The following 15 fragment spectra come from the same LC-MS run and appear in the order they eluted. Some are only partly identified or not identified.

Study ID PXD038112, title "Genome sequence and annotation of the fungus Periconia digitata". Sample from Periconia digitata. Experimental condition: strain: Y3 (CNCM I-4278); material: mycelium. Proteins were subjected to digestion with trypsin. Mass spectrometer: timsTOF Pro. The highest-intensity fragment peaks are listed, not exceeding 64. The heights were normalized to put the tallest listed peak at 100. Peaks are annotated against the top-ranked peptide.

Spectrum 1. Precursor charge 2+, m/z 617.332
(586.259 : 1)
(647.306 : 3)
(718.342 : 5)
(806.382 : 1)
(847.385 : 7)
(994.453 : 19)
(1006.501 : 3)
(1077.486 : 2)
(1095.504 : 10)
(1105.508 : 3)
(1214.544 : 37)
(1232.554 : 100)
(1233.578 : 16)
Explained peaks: [(806.382, "y_7"), (1006.501, "y_9")]
Potential peptides: {"KVTVQTATEEK": "tentative"}
Likely co-fragmented peptide: HTFEASNAAER, 2+, precursor 616.78. Ions: b_5 586.259, y_6 647.306, y_8 847.385, y_9 994.453, y_10 1095.504

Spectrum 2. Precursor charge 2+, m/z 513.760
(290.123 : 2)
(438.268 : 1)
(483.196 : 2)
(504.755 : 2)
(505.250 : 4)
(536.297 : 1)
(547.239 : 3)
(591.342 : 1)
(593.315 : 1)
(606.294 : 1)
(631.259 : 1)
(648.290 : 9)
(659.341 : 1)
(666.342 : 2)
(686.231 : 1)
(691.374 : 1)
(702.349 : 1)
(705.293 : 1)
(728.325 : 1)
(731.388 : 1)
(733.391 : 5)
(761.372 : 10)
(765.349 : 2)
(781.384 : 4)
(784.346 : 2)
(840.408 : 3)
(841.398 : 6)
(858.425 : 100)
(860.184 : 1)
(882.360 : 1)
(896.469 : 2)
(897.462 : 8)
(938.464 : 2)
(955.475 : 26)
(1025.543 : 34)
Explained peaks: [(547.239, "y_4"), (648.290, "y_5"), (761.372, "y_6"), (858.425, "y_7"), (955.475, "y_8"), (631.259, "y_5-NH3"), (840.408, "y_7-H2O"), (841.398, "y_7-NH3"), (504.755, "parent-H2O++"), (505.250, "parent-NH3++"), (666.342, "PPLTQE internal")]
Potential peptides: {"APPLTQEDR": "firm"}
Bonds covered: 5 of 8

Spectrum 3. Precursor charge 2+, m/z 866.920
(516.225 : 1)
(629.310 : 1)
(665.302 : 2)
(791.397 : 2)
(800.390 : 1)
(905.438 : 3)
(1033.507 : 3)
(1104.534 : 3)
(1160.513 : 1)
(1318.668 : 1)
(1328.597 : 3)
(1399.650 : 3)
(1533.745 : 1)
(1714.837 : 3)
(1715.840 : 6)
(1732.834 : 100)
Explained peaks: [(791.397, "y_8"), (905.438, "y_9"), (1033.507, "y_10"), (1104.534, "y_11"), (1318.668, "y_13"), (516.225, "b_5"), (629.310, "b_6"), (1732.834, "parent")]
Potential peptides: {"TPSETLAQNGSTNGSIR": "good"}
Bonds covered: 6 of 16

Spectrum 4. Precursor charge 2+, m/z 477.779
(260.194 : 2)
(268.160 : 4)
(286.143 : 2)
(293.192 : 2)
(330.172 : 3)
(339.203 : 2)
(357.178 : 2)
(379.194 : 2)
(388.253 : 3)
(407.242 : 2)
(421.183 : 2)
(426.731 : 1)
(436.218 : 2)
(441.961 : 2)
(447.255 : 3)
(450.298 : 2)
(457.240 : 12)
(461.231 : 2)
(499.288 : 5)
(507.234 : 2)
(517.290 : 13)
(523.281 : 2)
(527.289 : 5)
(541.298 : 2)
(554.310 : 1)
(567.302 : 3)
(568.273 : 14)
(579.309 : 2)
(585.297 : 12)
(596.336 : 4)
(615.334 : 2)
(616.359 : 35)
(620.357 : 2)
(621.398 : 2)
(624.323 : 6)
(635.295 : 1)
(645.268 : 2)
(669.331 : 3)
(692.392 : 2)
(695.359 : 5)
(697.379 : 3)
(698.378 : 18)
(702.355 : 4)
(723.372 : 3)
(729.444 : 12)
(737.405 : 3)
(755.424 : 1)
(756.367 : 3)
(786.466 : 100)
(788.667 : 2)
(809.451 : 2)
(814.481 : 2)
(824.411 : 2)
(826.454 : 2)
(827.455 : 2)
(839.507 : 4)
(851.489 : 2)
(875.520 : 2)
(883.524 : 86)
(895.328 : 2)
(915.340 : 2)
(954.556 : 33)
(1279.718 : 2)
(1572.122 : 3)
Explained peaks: [(260.194, "y_2"), (388.253, "y_4"), (517.290, "y_5"), (616.359, "y_6"), (729.444, "y_7"), (786.466, "y_8"), (883.524, "y_9"), (339.203, "b_4"), (567.302, "b_6"), (624.323, "b_7"), (695.359, "b_8"), (499.288, "y_5-H2O"), (596.336, "a_7"), (954.556, "parent")]
Potential peptides: {"APGLVEGALK": "firm"}
Bonds covered: 8 of 9

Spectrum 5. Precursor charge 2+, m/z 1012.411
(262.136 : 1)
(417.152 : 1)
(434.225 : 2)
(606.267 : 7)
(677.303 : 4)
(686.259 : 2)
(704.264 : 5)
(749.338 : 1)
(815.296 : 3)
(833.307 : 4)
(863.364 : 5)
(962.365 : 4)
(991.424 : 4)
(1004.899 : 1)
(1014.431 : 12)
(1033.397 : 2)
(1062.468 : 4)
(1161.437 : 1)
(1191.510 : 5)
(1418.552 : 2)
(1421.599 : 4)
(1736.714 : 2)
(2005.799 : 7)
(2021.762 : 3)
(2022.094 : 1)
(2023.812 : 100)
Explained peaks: [(262.136, "y_2"), (434.225, "y_4"), (606.267, "y_6"), (677.303, "y_7"), (863.364, "y_9"), (991.424, "y_10"), (1062.468, "y_11"), (1191.510, "y_12"), (1421.599, "y_14"), (1736.714, "y_17"), (417.152, "b_4"), (704.264, "b_7"), (833.307, "b_8"), (962.365, "b_9"), (1033.397, "b_10"), (1161.437, "b_11"), (1418.552, "b_14"), (686.259, "b_7-H2O"), (815.296, "b_8-H2O"), (2023.812, "parent")]
Potential peptides: {"DTAEDATEEAQDAAGDATDK": "firm"}
Bonds covered: 12 of 19

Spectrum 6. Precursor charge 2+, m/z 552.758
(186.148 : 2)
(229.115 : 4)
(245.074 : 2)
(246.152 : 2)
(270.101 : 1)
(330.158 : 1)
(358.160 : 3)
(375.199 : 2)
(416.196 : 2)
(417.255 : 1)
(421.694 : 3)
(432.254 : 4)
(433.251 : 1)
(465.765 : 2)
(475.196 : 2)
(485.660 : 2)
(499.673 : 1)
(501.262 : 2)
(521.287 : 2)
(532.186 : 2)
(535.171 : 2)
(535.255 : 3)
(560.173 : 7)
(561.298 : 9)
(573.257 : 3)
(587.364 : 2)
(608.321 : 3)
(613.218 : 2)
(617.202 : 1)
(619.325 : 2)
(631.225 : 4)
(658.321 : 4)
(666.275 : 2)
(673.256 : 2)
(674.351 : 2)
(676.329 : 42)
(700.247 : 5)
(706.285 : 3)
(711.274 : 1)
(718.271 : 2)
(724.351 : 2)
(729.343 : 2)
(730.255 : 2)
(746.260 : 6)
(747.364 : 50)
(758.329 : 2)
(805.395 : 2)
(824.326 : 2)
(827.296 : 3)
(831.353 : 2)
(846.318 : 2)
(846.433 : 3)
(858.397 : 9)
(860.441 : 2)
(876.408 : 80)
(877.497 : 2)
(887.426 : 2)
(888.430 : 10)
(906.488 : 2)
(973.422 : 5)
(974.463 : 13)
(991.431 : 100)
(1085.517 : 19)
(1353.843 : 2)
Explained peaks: [(432.254, "y_3"), (561.298, "y_4"), (676.329, "y_5"), (747.364, "y_6"), (876.408, "y_7"), (991.431, "y_8"), (229.115, "b_2"), (358.160, "b_3"), (673.256, "b_6"), (658.321, "y_5-H2O"), (330.158, "y_5-NH3++"), (729.343, "y_6-H2O"), (858.397, "y_7-H2O"), (973.422, "y_8-H2O"), (245.074, "DE internal")]
Potential peptides: {"LDEADEWVK": "firm"}
Bonds covered: 6 of 8

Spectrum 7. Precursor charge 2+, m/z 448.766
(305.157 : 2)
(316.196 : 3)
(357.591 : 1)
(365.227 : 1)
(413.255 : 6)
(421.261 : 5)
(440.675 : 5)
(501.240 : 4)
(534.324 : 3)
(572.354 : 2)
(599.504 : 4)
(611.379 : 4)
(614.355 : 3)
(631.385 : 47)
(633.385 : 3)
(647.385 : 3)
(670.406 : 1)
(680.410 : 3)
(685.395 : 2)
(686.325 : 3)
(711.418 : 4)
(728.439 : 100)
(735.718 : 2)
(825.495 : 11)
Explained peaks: [(421.261, "y_3"), (631.385, "y_5"), (316.196, "y_5++"), (728.439, "y_6"), (825.495, "y_7"), (413.255, "y_7++"), (305.157, "y_2-NH3"), (614.355, "y_5-NH3"), (711.418, "y_6-NH3")]
Potential peptides: {"APPPIVFR": "good"}
Bonds covered: 4 of 7

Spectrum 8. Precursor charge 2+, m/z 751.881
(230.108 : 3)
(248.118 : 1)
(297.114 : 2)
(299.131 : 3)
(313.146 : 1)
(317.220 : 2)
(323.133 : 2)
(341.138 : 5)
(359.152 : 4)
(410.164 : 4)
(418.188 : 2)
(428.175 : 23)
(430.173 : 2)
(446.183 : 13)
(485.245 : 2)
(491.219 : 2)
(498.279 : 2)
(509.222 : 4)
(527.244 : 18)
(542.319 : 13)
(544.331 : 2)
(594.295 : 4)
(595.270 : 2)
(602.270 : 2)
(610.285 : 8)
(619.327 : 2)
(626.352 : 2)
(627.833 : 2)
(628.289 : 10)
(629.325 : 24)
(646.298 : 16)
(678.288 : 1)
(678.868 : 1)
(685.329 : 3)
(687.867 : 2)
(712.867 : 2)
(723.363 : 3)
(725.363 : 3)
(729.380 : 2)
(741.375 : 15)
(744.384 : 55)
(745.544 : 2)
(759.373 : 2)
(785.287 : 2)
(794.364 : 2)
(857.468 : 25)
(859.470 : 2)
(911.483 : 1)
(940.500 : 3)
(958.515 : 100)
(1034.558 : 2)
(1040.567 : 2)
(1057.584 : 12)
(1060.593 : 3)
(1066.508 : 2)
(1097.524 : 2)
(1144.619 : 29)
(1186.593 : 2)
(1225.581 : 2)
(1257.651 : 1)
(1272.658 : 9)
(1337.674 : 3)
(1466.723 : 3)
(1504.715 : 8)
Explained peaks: [(317.220, "y_3"), (542.319, "y_5"), (744.384, "y_7"), (857.468, "y_8"), (958.515, "y_9"), (1057.584, "y_10"), (1144.619, "y_11"), (1272.658, "y_12"), (359.152, "b_3"), (446.183, "b_4"), (646.298, "b_6"), (759.373, "b_7"), (940.500, "y_9-H2O"), (1040.567, "y_10-NH3"), (627.833, "y_12-H2O++"), (341.138, "b_3-H2O"), (428.175, "b_4-H2O"), (527.244, "b_5-H2O"), (628.289, "b_6-H2O"), (741.375, "b_7-H2O"), (418.188, "a_4"), (313.146, "SPQ internal")]
Potential peptides: {"[Acetyl]-STQSVTIDSPQVAK": "firm"}
Bonds covered: 8 of 13

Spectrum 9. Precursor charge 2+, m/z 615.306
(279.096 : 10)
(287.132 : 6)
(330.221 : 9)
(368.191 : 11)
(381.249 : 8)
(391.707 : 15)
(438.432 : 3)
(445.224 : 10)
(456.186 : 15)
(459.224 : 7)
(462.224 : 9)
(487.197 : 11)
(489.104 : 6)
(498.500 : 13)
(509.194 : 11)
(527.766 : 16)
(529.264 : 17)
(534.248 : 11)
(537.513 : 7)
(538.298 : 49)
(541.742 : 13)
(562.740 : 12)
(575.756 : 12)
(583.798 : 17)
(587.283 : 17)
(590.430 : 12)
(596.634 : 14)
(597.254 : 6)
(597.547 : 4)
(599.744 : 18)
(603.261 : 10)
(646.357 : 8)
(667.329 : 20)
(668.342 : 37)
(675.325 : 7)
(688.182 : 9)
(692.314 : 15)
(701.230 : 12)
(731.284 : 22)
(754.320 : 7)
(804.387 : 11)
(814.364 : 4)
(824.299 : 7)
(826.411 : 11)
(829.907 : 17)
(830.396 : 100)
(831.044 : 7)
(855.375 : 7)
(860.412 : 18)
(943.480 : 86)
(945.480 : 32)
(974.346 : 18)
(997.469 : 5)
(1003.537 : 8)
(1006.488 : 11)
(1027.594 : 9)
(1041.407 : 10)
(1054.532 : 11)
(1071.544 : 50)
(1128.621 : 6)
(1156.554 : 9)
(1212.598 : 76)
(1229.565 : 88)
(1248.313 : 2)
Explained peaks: [(538.298, "y_4"), (667.329, "y_5"), (830.396, "y_6"), (943.480, "y_7"), (1071.544, "y_8"), (287.132, "b_3"), (692.314, "b_6"), (855.375, "b_7"), (1054.532, "y_8-NH3"), (527.766, "y_8-NH3++"), (534.248, "QLYE internal")]
Potential peptides: {"TGQLYEYLSR": "firm"}
Bonds covered: 6 of 9

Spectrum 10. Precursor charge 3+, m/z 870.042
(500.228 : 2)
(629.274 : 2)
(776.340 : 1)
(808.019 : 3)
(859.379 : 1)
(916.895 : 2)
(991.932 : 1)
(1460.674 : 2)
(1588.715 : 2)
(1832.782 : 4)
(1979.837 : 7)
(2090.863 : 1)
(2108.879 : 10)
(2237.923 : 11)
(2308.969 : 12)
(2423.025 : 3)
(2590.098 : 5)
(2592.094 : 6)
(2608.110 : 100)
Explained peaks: [(1588.715, "y_14"), (859.379, "y_15++"), (1832.782, "y_16"), (916.895, "y_16++"), (1979.837, "y_17"), (2108.879, "y_18"), (2237.923, "y_19"), (2308.969, "y_20"), (808.019, "y_21+++"), (500.228, "b_5"), (629.274, "b_6"), (776.340, "b_7"), (2090.863, "y_18-H2O"), (2608.110, "parent")]
Potential peptides: {"GELAEEFDEEGNEASYPAHMNIR": "good"}
Bonds covered: 8 of 22

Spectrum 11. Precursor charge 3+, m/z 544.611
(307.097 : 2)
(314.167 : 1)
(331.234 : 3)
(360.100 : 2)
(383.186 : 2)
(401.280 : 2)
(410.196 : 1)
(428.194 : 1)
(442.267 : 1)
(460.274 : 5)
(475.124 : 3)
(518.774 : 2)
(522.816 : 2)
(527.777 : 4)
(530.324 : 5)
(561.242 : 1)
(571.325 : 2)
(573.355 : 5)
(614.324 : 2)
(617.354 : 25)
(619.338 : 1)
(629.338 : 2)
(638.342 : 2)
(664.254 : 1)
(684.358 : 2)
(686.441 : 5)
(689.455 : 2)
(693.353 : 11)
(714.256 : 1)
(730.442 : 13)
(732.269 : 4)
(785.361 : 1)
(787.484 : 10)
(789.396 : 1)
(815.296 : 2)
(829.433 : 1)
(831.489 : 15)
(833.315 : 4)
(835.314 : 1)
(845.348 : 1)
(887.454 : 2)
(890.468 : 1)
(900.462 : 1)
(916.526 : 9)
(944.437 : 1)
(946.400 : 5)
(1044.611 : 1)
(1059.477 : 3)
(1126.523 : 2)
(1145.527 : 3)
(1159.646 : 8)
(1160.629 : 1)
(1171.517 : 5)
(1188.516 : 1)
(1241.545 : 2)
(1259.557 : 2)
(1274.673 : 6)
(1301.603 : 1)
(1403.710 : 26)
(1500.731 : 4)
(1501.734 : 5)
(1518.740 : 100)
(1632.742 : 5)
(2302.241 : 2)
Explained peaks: [(331.234, "y_3"), (460.274, "y_4"), (573.355, "y_5"), (686.441, "y_6"), (787.484, "y_7"), (916.526, "y_8"), (1044.611, "y_9"), (522.816, "y_9++"), (1159.646, "y_10"), (1274.673, "y_11"), (1403.710, "y_12"), (1518.740, "y_13"), (845.348, "b_7"), (946.400, "b_8"), (1059.477, "b_9"), (1301.603, "b_11"), (442.267, "y_4-H2O"), (571.325, "y_10-H2O++"), (693.353, "y_12-H2O++"), (1500.731, "y_13-H2O"), (1501.734, "y_13-NH3"), (314.167, "LEA internal"), (360.100, "DED internal"), (475.124, "DEDD internal")]
Potential peptides: {"IDEDDKETLLEAIK": "firm"}
Bonds covered: 11 of 13

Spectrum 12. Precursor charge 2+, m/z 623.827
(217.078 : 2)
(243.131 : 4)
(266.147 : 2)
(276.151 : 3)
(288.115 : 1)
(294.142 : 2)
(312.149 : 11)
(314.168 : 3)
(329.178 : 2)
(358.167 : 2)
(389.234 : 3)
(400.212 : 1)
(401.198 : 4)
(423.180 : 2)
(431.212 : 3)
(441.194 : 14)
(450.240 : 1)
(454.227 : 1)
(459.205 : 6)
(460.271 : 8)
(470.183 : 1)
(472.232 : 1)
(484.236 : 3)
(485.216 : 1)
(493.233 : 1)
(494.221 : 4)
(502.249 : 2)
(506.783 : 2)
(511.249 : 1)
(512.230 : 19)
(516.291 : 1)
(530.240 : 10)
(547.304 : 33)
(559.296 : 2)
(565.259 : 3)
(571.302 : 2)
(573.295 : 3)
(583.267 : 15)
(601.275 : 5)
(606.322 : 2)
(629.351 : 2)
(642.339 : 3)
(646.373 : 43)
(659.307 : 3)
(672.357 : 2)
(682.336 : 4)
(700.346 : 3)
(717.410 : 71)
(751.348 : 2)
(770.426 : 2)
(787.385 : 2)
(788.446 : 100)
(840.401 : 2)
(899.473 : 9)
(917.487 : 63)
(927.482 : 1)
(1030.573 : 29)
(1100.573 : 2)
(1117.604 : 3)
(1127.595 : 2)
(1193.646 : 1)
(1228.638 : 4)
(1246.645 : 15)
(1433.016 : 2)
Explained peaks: [(276.151, "y_2"), (389.234, "y_3"), (460.271, "y_4"), (547.304, "y_5"), (646.373, "y_6"), (717.410, "y_7"), (788.446, "y_8"), (917.487, "y_9"), (1030.573, "y_10"), (1117.604, "y_11"), (559.296, "y_11++"), (217.078, "b_2"), (459.205, "b_4"), (530.240, "b_5"), (601.275, "b_6"), (700.346, "b_7"), (787.385, "b_8"), (629.351, "y_6-NH3"), (770.426, "y_8-H2O"), (899.473, "y_9-H2O"), (450.240, "y_9-H2O++"), (506.783, "y_10-H2O++"), (1100.573, "y_11-NH3"), (312.149, "b_3-H2O"), (441.194, "b_4-H2O"), (512.230, "b_5-H2O"), (583.267, "b_6-H2O"), (682.336, "b_7-H2O"), (840.401, "b_9-H2O"), (431.212, "a_4"), (502.249, "a_5"), (1246.645, "parent"), (243.131, "LE internal"), (314.168, "LEA internal"), (329.178, "AAVS internal"), (401.198, "SLEA internal")]
Potential peptides: {"ESLEAAVSAIEK": "firm"}
Bonds covered: 10 of 11

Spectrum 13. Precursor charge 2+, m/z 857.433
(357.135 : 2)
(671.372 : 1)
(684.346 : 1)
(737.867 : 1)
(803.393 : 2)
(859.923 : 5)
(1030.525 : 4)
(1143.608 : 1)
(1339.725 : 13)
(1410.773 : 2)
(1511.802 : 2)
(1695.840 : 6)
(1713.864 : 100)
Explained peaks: [(803.393, "y_7"), (1030.525, "y_9"), (1143.608, "y_10"), (1339.725, "y_12"), (1410.773, "y_13"), (1511.802, "y_14"), (684.346, "b_7"), (357.135, "b_4-H2O"), (1713.864, "parent")]
Potential peptides: {"SDTAPVINLLDHGYAK": "good"}
Bonds covered: 6 of 15

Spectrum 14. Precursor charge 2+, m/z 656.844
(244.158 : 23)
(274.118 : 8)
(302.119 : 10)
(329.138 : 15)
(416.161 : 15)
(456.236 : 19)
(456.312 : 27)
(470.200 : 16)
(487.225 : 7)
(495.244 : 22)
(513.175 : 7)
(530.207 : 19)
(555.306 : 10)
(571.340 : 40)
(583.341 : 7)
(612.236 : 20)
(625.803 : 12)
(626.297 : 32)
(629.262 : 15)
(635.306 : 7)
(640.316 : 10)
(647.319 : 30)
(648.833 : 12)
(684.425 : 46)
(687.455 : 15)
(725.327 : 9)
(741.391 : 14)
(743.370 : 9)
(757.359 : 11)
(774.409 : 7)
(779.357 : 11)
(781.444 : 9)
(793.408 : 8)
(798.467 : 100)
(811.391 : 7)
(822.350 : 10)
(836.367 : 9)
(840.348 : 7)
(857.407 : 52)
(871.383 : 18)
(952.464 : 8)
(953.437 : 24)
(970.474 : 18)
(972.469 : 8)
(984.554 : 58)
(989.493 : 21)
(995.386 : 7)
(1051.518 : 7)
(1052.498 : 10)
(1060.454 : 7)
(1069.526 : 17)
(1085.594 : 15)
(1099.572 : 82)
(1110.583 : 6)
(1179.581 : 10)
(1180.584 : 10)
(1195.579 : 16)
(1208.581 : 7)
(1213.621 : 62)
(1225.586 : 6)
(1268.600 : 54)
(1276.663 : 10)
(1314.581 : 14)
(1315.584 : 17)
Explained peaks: [(456.312, "y_4"), (571.340, "y_5"), (684.425, "y_6"), (798.467, "y_7"), (984.554, "y_8"), (1099.572, "y_9"), (1213.621, "y_10"), (329.138, "b_3"), (629.262, "b_5"), (970.474, "b_8"), (1069.526, "b_9"), (781.444, "y_7-NH3"), (612.236, "b_5-NH3"), (725.327, "b_6-NH3"), (840.348, "b_7-NH3"), (952.464, "b_8-H2O"), (953.437, "b_8-NH3"), (1051.518, "b_9-H2O"), (1052.498, "b_9-NH3")]
Potential peptides: {"VNDWNIDLVPK": "firm"}
Bonds covered: 9 of 10

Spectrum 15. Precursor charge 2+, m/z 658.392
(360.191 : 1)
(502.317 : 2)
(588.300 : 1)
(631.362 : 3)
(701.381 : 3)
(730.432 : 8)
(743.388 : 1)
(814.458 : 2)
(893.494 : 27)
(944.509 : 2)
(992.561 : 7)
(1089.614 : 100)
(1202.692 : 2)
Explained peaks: [(502.317, "y_4"), (631.362, "y_5"), (730.432, "y_6"), (893.494, "y_7"), (992.561, "y_8"), (1089.614, "y_9"), (1202.692, "y_10"), (814.458, "b_7"), (360.191, "PVY internal"), (588.300, "PVYVE internal"), (701.381, "PVYVEL internal")]
Potential peptides: {"LLPVYVELLEK": "firm"}
Bonds covered: 7 of 10